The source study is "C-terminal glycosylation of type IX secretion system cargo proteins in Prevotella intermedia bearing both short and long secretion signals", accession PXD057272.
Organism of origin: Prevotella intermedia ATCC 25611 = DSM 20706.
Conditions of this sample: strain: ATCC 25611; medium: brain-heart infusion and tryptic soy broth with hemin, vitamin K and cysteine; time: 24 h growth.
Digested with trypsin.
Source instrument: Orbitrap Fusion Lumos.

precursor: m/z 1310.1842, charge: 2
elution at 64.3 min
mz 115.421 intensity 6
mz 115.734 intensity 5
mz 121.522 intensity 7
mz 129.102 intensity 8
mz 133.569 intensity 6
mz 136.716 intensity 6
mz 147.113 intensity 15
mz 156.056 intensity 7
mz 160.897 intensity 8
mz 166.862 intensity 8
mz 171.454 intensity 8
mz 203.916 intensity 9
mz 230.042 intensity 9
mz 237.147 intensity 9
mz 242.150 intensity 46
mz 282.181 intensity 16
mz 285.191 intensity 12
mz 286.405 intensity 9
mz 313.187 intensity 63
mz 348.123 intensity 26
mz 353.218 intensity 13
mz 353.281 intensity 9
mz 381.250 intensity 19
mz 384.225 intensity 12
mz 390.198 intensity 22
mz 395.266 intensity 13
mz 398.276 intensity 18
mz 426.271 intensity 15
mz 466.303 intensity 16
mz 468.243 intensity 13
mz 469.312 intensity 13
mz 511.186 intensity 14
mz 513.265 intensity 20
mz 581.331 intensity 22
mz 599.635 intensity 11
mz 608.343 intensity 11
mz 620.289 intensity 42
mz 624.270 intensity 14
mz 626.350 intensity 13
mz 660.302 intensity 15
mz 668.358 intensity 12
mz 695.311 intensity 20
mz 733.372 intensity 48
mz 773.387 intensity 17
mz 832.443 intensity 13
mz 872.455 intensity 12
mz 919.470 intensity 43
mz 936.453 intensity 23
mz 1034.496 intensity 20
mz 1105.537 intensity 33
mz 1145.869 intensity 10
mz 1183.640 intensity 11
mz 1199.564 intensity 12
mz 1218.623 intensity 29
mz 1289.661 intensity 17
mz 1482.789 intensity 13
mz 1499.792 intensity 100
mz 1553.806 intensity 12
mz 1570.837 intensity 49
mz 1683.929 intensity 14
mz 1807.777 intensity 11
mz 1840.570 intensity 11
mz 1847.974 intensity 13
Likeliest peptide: AGIAIAEM[+15.9949]YLAPLALADSVLTENEK (high, 99%)
Molecular formula: C116H191N27O39S
Calculated mass: 2618.3513 Da
Cleavages seen: 18 of 24
From protein: Cell division protein FtsA (ftsA, A0A2M8TW97)
Protein's organism: Prevotella intermedia
Observed mass: 2618.354 Da
Fragment ions:
mz 115.421 intensity 6 <none>
mz 115.734 intensity 5 <none>
mz 121.522 intensity 7 <none>
mz 129.102 intensity 8 <y1-H2O>
mz 133.569 intensity 6 <none>
mz 136.716 intensity 6 <none>
mz 147.113 intensity 15 <y1>
mz 156.056 intensity 7 <none>
mz 160.897 intensity 8 <none>
mz 166.862 intensity 8 <none>
mz 171.454 intensity 8 <none>
mz 203.916 intensity 9 <none>
mz 230.042 intensity 9 <none>
mz 237.147 intensity 9 <none>
mz 242.150 intensity 46 <b3>
mz 282.181 intensity 16 <int(LAP)>
mz 285.191 intensity 12 <a4>
mz 286.405 intensity 9 <none>
mz 313.187 intensity 63 <b4>
mz 348.123 intensity 26 <int(AEM[+15.9949])>
mz 353.218 intensity 13 <int(APLA)>
mz 353.281 intensity 9 <none>
mz 381.250 intensity 19 <none>
mz 384.225 intensity 12 <none>
mz 390.198 intensity 22 <y3>
mz 395.266 intensity 13 <int(LAPL)>
mz 398.276 intensity 18 <a5>
mz 426.271 intensity 15 <b5>
mz 466.303 intensity 16 <int(PLALA)>
mz 468.243 intensity 13 <none>
mz 469.312 intensity 13 <none>
mz 511.186 intensity 14 <int(AEM[+15.9949]Y)>
mz 513.265 intensity 20 <none>
mz 581.331 intensity 22 <int(PLALAD)>
mz 599.635 intensity 11 <none>
mz 608.343 intensity 11 <b7-H2O>
mz 620.289 intensity 42 <y5>
mz 624.270 intensity 14 <none>
mz 626.350 intensity 13 <b7>
mz 660.302 intensity 15 <none>
mz 668.358 intensity 12 <none>
mz 695.311 intensity 20 <none>
mz 733.372 intensity 48 <y6>
mz 773.387 intensity 17 <b8>
mz 832.443 intensity 13 <y7>
mz 872.455 intensity 12 <b9-CH4SO>
mz 919.470 intensity 43 <y8>
mz 936.453 intensity 23 <b9>
mz 1034.496 intensity 20 <y9>
mz 1105.537 intensity 33 <y10>
mz 1145.869 intensity 10 <none>
mz 1183.640 intensity 11 <none>
mz 1199.564 intensity 12 <none>
mz 1218.623 intensity 29 <y11>
mz 1289.661 intensity 17 <y12>
mz 1482.789 intensity 13 <none>
mz 1499.792 intensity 100 <y14>
mz 1553.806 intensity 12 <y15-NH3>
mz 1570.837 intensity 49 <y15>
mz 1683.929 intensity 14 <y16>
mz 1807.777 intensity 11 <none>
mz 1840.570 intensity 11 <none>
mz 1847.974 intensity 13 <none>